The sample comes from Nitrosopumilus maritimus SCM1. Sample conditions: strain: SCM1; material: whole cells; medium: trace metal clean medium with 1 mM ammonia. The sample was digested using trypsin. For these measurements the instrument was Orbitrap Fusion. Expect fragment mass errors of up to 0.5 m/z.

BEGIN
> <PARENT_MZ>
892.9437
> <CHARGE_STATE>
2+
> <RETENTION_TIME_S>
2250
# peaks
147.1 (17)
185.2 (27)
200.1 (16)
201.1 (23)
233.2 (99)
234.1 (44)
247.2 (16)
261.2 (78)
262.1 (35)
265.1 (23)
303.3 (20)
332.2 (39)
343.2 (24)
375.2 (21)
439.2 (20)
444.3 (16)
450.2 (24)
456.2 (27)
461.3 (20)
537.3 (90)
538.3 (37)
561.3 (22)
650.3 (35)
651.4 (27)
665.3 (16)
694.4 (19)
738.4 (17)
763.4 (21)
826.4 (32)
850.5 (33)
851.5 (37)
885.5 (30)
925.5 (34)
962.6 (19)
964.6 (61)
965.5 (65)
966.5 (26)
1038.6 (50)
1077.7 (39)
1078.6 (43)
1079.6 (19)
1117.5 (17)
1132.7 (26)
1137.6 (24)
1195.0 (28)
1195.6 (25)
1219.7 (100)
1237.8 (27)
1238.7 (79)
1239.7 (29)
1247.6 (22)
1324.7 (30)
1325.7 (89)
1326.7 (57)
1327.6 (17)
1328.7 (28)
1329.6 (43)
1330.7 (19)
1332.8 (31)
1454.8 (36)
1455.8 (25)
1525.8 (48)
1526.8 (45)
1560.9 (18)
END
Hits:
1) IFAESC(+57.02)INSLISSESK 99%
Modified residues: carbamidomethylation on C6
Mass error: +3.7 ppm
Matched intensity: 30%
Cleavages seen: 12 of 15
From protein: Nickel pincer cofactor biosynthesis protein LarC (Nmar_0339, A9A451)
Location: 100-115
Taxon: Nitrosopumilus maritimus
Residues whose order the peaks leave open: I1-F2, S13-S15
Identified fragments: 147.1 (y1), 233.2 (a2), 261.2 (b2), 332.2 (b3), 450.2 (y4), 461.3 (b4), 537.3 (y5), 538.3 (y5 M+1), 650.3 (y6), 763.4 (y7), 850.5 (y8), 964.6 (y9), 1077.7 (y10), 1117.5 (b10-H2O), 1237.8 (y11), 1324.7 (y12)